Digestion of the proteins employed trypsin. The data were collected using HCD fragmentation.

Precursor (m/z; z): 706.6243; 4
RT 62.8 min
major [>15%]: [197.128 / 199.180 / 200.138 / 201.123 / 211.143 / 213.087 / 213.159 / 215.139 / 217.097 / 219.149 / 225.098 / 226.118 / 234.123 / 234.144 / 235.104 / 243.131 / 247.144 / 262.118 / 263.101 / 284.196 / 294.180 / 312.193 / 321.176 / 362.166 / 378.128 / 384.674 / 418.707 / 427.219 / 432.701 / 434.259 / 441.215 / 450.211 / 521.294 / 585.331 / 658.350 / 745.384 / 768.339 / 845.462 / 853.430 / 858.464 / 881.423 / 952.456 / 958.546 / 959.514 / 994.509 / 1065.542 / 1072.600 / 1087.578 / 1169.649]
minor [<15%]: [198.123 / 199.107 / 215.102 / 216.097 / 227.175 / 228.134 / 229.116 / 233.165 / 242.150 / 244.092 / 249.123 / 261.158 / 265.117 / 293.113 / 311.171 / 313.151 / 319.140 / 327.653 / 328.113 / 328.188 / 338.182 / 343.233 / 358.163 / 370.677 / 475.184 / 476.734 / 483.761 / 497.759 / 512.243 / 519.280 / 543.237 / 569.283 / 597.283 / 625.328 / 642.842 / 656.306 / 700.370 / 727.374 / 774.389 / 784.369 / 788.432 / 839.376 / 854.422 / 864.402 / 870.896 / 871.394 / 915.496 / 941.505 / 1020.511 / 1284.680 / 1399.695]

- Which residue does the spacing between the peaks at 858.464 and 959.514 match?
  They sit 101.050 apart, and that matches threonine (T) (residue mass 101.048).

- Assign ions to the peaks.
  y2 = 234.144 | int. PIT-H2O = 294.180 | int. PIT = 312.193 | int. PQS = 313.151 | int. FGN = 319.140 | y3 = 321.176 | int. DDP = 328.113 | int. LSH = 338.182 | int. FDD = 378.128 | int. DPIT = 427.219 | y4 = 434.259 | int. PQSH = 450.211 | int. FDDP = 475.184 | b9++ = 476.734 | y5 = 521.294 | y11++ = 585.331 | y12++ = 642.842 | y6 = 658.350 | y7-H2O = 727.374 | y7 = 745.384 | y8 = 858.464 | y9-H2O = 941.505 | b9 = 952.456 | y9 = 959.514 | b10 = 1065.542 | y10 = 1072.600 | y11 = 1169.649 | y12 = 1284.680 | y13 = 1399.695

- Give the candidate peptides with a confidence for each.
  LAPQSHFGNIIVFDDPITLSHSLSSK
How sure: high, 99%

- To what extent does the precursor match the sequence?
  The theoretical value, m/z 706.6223, yields a relative error of +2.8 ppm.